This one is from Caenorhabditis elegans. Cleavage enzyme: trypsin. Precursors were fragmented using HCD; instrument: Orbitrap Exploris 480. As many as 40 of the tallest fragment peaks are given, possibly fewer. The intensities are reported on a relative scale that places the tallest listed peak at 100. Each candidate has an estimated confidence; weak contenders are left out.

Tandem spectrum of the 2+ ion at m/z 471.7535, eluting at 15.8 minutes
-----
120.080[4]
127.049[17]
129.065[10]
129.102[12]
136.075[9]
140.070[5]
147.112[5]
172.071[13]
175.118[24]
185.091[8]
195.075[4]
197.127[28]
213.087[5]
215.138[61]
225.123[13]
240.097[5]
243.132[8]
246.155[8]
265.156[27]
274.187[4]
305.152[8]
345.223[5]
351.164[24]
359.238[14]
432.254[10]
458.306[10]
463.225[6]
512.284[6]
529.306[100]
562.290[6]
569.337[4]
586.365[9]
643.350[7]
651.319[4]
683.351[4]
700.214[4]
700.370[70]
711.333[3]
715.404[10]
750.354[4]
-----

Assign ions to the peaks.
y1 = 175.118, y2 = 274.187, y3 = 345.223, y4 = 432.254, y5 = 529.306, y5^2 = 265.156, y6 = 643.350, y7 = 700.370, b2 = 243.132, y5-NH3 = 512.284, y7-NH3 = 683.351, b2-H2O = 225.123, a2 = 215.138, GN internal = 172.071, PS internal = 185.091

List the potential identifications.
EIGNPSAVR
Certainty: secure
Next best: none close

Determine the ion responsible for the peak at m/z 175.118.
That peak, m/z 175.118, is y1: the last residue (R), charge 1+.